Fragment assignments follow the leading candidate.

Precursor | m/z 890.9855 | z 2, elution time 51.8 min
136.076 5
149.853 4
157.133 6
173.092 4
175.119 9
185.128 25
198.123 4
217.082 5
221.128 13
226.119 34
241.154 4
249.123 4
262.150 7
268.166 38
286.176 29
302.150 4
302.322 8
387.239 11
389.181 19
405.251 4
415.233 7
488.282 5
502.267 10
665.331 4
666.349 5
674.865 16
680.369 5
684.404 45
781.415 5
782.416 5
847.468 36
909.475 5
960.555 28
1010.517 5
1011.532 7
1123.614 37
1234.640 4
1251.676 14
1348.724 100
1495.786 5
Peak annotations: imm(Y) (136.08) | a2 (157.13) | int AT (173.09) | y1 (175.12) | b2 (185.13) | int PQ-CO (198.12) | int TF-CO (221.13) | int PQ (226.12) | int TF (249.12) | b3-H2O (268.17) | b3 (286.18) | int PQY (389.18) | b4-H2O (415.23) | y4 (488.28) | int PQYL (502.27) | int PQYLY (665.33) | y11-NH3 2+ (666.35) | y11 2+ (674.87) | y6 (684.40) | y7 (847.47) | y8 (960.56) | y9 (1123.61) | y10-NH3 (1234.64) | y10 (1251.68) | y11 (1348.72) | y12 (1495.79)
Candidate sequences:
1. IATFPQYLYPVALER: secure
Elemental formula: C86H129N19O22
Mass error: +0.3 ppm
Share of listed intensity explained: 86%
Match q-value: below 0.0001
Precursor neutral mass: 1779.956 Da
Residues the ladder does not order: I1-A2, P10-V11, A12-E14

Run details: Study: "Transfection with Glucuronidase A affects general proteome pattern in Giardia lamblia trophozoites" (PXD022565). Sample: Giardia duodenalis assemblage B. The sample: strain: WBC6; material: trophozoites; genotype: wild type (untransfected); medium: modified TYI-S-33. Protein digestion was performed with trypsin. Instrument: Q Exactive HF (fragmentation by HCD).